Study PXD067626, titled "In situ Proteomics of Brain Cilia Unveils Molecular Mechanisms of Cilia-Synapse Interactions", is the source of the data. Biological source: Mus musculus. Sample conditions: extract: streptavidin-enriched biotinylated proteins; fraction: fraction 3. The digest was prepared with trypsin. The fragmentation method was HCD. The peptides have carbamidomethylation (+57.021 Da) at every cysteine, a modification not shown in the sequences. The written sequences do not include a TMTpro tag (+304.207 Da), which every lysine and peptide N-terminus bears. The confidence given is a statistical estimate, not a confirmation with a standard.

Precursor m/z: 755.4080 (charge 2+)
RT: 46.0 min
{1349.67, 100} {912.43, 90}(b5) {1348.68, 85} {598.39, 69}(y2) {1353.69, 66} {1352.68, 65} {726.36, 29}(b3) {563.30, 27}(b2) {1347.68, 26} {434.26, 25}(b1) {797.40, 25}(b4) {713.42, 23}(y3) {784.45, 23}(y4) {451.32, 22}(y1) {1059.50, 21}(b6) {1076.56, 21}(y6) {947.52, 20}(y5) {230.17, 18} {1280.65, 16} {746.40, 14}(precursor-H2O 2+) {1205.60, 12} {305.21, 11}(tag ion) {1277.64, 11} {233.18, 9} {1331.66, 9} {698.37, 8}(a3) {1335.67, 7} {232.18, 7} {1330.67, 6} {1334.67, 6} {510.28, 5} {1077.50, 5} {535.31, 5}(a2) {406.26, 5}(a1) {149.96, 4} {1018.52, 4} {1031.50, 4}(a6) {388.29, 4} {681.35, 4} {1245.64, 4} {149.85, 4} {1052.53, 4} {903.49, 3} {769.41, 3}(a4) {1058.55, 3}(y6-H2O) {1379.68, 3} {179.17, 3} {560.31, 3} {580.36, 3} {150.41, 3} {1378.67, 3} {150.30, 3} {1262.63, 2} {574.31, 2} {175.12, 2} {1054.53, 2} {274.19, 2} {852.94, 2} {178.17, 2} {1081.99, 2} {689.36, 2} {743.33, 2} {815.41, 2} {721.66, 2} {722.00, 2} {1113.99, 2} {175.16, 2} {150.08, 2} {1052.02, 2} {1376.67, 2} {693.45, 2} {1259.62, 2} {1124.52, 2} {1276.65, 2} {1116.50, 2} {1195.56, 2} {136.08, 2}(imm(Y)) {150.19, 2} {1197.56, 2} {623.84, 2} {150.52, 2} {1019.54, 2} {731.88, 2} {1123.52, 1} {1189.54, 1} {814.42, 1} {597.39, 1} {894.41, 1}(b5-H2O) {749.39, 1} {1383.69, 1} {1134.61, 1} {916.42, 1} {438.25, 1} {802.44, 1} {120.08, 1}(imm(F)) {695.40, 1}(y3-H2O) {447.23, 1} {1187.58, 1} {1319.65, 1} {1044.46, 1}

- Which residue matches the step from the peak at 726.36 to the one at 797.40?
  The match is alanine (A): gap 71.04, residue mass 71.04.

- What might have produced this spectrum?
  #1 EEYADFK (firm, 99%)

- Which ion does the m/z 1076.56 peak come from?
  Ion y6 is the peak at m/z 1076.56: the last 6 residues (EYADFK), charge 1+.

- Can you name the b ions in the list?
  b1, b2, b3, b4, b5 and b6.

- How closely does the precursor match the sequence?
  Calc. m/z 755.4077, error +0.4 ppm.

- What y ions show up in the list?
  y1, y2, y3, y4, y5 and y6.